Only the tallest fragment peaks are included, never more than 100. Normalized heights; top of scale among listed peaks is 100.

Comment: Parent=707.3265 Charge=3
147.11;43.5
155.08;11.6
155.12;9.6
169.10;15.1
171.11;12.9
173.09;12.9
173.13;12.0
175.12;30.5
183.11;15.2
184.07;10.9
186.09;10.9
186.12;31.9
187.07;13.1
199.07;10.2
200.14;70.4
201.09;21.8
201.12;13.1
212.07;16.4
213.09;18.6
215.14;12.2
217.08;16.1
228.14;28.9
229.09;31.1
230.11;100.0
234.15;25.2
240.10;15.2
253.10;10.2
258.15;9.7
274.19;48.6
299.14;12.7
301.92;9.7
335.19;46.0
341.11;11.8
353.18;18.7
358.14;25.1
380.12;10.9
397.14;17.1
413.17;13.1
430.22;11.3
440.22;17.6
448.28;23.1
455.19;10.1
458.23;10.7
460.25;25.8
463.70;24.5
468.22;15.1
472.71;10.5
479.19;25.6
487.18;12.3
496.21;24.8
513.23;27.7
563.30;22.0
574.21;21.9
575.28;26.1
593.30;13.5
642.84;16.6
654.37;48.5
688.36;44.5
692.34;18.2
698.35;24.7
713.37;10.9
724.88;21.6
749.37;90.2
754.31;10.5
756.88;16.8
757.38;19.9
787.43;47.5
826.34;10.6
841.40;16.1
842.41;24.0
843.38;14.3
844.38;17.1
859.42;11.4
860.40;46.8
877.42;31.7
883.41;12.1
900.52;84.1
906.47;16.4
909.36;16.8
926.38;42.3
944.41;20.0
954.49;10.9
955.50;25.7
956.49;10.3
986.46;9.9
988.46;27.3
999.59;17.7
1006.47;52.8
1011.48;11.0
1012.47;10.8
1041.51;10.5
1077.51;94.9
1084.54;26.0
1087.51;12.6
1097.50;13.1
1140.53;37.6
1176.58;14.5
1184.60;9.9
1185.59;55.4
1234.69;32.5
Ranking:
* NNEESPTATVAEQGEDITSK (confidence 99%)
Mods: none | Share of listed intensity explained: 31% | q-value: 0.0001 | Protein match: Peptidyl-prolyl cis-trans isomerase FKBP5 (FKBP5, Q13451) | Protein's organism: Homo sapiens
Assigned peaks:
y1	147.11
y2	234.15
y3	335.19
y4	448.28
y5	563.30
y6	692.34
y7	749.37
y8	877.42
y9	1006.47
y10	1077.51
y11	1176.58
b2	229.09
b3	358.14
b4	487.18
b5	574.21
b9	944.41
y8-H2O	859.42
y8-NH3	860.40
y8-H2O++	430.22
y9-H2O	988.46
b2-NH3	212.07
b3-NH3	341.11
b7-H2O	754.31
b9-H2O	926.38

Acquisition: Organism(s): Homo sapiens. Experimental condition: time: 7 h; method: label-free. Enzyme: trypsin. Which fragmentation method? HCD.